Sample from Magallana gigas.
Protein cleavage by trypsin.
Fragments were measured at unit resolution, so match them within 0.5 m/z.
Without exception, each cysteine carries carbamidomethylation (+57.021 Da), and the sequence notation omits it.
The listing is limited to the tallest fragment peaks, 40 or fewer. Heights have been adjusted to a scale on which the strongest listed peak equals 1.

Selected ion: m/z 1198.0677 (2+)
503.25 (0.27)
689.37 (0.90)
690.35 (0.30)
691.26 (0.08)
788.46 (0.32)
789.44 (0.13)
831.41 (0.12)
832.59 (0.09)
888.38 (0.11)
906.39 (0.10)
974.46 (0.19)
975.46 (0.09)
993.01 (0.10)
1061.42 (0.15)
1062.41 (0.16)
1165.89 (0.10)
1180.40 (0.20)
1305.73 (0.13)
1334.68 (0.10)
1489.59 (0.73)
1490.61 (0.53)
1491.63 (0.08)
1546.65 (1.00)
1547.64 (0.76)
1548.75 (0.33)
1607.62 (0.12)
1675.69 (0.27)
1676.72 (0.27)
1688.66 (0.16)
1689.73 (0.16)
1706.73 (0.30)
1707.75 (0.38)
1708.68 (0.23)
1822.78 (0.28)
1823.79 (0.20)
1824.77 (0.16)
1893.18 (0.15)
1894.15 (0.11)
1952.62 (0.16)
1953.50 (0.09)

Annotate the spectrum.
503.25 [y4], 689.37 [y5], 788.46 [y6], 974.46 [y7], 1061.42 [y8], 1305.73 [y10], 1489.59 [y12], 1546.65 [y13], 1675.69 [y14], 1822.78 [y15], 906.39 [b9], 1607.62 [b15], 1706.73 [b16], 831.41 [b8-H2O], 888.38 [b9-H2O], 1688.66 [b16-H2O], 1062.41 [a11], 690.35 [y5 M+1], 789.44 [y6 M+1], 975.46 [y7 M+1], 1490.61 [y12 M+1], 1547.64 [y13 M+1], 1676.72 [y14 M+1], 1689.73 [b16-H2O M+1], 1707.75 [b16 M+1], 1823.79 [y15 M+1]

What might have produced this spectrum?
GSSLVEFEGPSDESWVWLQSR (99%)

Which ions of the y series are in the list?
y4, y5, y6, y7, y8, y10, y12, y13, y14 and y15.

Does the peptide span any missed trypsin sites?
Zero.